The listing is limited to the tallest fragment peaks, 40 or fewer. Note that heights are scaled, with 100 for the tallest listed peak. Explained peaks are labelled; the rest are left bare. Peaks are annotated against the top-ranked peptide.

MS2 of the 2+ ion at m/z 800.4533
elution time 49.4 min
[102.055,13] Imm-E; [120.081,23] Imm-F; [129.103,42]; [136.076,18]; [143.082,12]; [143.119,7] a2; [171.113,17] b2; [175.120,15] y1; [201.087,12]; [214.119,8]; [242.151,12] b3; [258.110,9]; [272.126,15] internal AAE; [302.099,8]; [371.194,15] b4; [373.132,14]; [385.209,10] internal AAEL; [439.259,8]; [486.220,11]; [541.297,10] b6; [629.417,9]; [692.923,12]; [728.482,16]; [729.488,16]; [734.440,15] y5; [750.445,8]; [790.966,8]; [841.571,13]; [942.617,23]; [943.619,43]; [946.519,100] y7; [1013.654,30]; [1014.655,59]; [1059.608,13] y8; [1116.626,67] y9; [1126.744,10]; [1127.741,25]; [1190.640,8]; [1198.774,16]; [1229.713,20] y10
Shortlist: {"VAAELGLPDFIIWR": "99%"}
Mods: none; Error: +6.2 ppm; Bonds covered: 8 of 13; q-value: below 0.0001; Protein's organism: Nitratidesulfovibrio vulgaris; Order not fixed by the main ion series: V1-A2, P8-D9, F10-W13

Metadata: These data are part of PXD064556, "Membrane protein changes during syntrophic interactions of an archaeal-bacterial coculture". The study covers Nitratidesulfovibrio vulgaris str. Hildenborough and Methanococcus maripaludis S2. Sample conditions: material: whole cells; medium: CCMA medium, anaerobic, 37 °C; time: stationary phase. The protease here was trypsin. The instrument was Orbitrap Exploris 480, and the fragmentation method was HCD.